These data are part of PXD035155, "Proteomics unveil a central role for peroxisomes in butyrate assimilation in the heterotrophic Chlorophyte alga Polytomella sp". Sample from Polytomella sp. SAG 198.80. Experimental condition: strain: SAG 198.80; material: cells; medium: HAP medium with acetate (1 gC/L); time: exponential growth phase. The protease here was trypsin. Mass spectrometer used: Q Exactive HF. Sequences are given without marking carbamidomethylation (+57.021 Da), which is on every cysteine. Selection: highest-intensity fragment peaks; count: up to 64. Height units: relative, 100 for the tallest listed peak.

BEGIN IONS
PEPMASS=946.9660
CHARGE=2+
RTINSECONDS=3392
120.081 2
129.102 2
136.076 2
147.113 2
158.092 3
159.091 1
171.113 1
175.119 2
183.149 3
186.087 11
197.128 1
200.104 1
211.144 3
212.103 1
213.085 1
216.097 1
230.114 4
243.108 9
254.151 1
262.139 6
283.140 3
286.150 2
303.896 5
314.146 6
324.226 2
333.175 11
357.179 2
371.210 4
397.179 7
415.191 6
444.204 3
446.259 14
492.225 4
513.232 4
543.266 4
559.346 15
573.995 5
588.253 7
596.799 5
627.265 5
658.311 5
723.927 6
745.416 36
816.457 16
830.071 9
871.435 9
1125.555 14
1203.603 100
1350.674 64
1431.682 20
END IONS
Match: NAGATQFGSGWAWLLADK, 99%
PTMs: none; Molecular formula: C87H125N23O25; Calculated mass: 1891.9217 Da; Mass error: -2.2 ppm; Intensity explained: 71%; Bonds covered: 13 of 17; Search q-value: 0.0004; Source protein: Superoxide dismutase (A6XGW3); Position in protein: 101-118; Neutral mass: 1891.917 Da; Order not fixed by the main ion series: N1-A2, G8-W11
Peaks accounted for: 1203.603 (y11) | 1350.674 (y12) | 745.416 (y6) | 816.457 (y7) | 559.346 (y5) | 446.259 (y4) | 186.087 (b2) | 333.175 (y3) | 243.108 (b3) | 397.179 (b5-H2O) | 314.146 (b4) | 415.191 (b5) | 262.139 (y2) | 230.114 (int. TQ) | 444.204 (int. WAW) | 158.092 (a2) | 147.113 (y1) | 120.081 (imm(F)) | 129.102 (y1-H2O) | 286.150 (a4) | 159.091 (imm(W)) | 212.103 (int. TQ-H2O) | 200.104 (int. AGA)